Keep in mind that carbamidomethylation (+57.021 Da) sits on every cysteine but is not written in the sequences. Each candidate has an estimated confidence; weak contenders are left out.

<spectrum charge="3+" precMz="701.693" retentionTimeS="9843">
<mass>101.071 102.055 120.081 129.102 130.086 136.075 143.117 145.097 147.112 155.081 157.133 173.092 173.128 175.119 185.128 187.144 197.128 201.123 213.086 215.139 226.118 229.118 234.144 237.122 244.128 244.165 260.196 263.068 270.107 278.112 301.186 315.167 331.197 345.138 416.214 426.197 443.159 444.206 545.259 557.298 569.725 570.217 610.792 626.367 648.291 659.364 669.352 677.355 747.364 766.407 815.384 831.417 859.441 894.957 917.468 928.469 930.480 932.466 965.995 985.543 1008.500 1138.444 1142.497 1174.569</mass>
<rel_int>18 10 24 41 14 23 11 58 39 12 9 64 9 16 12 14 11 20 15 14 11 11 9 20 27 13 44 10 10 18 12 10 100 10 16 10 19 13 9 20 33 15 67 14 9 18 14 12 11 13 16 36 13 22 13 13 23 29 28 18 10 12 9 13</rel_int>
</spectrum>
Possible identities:
1. TAAAAADVN(+0.98)GFKPLSGNEQLK (confidence 0.90)
Modified residues: deamidation on N9
Chemical formula: C91H147N25O32
Theoretical neutral mass: 2102.0644 Da
Bond coverage: 8 of 20
Order not shown by the fragments: T1-A2, A6-D7, V8-N9, G10-Q19
Explained peaks: immonium Q at 101.071 | immonium E at 102.055 | immonium F at 120.081 | y1-18 at 129.102 | y1-17 at 130.086 | a2 at 145.097 | y1 at 147.112 | b2-18 at 155.081 | b2 at 173.092 | b3-18 at 226.118 | b3 at 244.128 | y2 at 260.196 | b4 at 315.167 | y12^2 at 659.364 | y14^2 at 766.407 | y16^2 at 859.441 | y17^2 at 894.957 | y18^2 at 930.480 | y19^2 at 965.995
Another precursor seems to contribute: ATDGVTLTGINQTGDQSLPSK, charge 3, m/z 701.69; its peaks: y2 at 234.144 | y3 at 331.197 | b4 at 345.138 | b5 at 444.206 | b6 at 545.259 | y8 at 831.417 | y9 at 932.466 | y11 at 1174.569

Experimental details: The sample analysed here came from Homo sapiens. Sample details: material: primary fallopian tube epithelial cells. Proteolysis: trypsin. Fragmentation technique: HCD.